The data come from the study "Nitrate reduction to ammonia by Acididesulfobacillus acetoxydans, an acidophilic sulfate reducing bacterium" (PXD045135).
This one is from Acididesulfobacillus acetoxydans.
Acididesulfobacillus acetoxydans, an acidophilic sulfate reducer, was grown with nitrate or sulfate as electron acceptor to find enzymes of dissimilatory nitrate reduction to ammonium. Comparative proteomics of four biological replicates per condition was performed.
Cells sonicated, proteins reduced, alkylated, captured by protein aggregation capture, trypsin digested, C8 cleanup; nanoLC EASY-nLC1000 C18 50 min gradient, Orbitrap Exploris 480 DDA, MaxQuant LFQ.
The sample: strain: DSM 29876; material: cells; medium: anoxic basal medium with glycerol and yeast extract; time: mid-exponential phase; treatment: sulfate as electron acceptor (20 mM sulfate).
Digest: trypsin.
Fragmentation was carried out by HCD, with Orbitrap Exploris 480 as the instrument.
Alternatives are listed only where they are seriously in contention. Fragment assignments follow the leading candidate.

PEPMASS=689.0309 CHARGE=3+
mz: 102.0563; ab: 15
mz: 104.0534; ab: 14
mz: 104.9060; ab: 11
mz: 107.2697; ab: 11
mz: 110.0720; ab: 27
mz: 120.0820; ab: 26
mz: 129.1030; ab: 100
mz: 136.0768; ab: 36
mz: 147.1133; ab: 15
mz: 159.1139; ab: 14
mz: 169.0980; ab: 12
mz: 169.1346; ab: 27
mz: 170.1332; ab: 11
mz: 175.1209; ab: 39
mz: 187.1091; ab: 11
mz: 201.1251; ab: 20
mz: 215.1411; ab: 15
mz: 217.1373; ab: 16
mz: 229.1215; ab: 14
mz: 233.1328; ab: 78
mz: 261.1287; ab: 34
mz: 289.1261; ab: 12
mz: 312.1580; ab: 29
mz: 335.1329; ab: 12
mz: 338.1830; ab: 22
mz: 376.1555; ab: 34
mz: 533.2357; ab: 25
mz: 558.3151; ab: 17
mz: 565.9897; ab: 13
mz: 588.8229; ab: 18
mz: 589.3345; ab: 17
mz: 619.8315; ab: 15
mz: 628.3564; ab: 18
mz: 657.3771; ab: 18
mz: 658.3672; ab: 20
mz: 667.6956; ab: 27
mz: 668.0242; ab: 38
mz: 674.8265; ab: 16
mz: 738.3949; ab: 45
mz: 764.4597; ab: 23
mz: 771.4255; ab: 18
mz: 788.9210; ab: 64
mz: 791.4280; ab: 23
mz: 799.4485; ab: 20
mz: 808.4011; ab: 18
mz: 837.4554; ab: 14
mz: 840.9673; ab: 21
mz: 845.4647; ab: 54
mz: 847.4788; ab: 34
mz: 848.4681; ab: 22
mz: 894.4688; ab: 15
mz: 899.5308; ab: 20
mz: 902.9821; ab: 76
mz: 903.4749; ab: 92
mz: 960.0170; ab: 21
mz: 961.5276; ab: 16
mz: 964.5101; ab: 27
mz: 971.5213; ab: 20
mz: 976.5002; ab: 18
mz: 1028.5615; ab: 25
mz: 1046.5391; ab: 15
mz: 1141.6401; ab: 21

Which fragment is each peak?
175.1209 -> y1 +R, 558.3151 -> y4 +HVF, 657.3771 -> y5 +V, 771.4255 -> y6 +N, 899.5308 -> y7 +K, 1028.5615 -> y8 +E, 1141.6401 -> y9 +L, 628.3564 -> y10(2+) +N, 738.3949 -> y12(2+) +GY, 788.9210 -> y13(2+) +T, 845.4647 -> y14(2+) +L, 902.9821 -> y15(2+) +D, 261.1287 -> b2 +M[Oxidation]L, 376.1555 -> b3 +D, 619.8315 -> y10-17(2+), 894.4688 -> y15-17(2+), 312.1580 -> b3-64, 233.1328 -> a2, 667.6956 -> precursor-64(3+), 201.1251 -> int LD-28, 215.1411 -> int LT, 229.1215 -> int LD, 102.0563 -> immonium E, 104.0534 -> immonium M, 110.0720 -> immonium H, 120.0820 -> immonium F, 136.0768 -> immonium Y, 668.0242 -> precursor-64(3+) isotope

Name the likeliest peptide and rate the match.
1) M[Oxidation]LDLTGYNLEKNVHVFR: 0.99

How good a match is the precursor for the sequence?
The theoretical m/z is 689.0227, which gives an error of +11.9 ppm.